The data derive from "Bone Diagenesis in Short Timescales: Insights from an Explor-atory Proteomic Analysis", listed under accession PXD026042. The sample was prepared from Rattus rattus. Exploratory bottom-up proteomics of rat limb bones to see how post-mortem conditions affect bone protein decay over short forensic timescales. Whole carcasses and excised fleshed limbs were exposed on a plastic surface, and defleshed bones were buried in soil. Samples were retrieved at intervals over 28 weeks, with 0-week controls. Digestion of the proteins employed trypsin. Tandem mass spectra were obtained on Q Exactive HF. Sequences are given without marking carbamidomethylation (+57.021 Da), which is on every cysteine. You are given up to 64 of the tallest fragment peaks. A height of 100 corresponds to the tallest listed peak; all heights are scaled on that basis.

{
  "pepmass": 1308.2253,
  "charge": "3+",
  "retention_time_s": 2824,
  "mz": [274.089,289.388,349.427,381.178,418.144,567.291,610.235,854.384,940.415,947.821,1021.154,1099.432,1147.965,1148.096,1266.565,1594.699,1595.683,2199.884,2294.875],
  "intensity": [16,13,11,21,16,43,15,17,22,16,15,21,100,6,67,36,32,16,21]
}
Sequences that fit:
  IECQEVLNCANPVTPPGECCPACPQTSGGGDTSFGR [low, 60%]
Fragment annotation: 567.29 = y5, 940.42 = y10, 1266.57 = y13, 1594.70 = y16, 1099.43 = y21++, 1147.97 = y22++, 381.18 = int. PPGE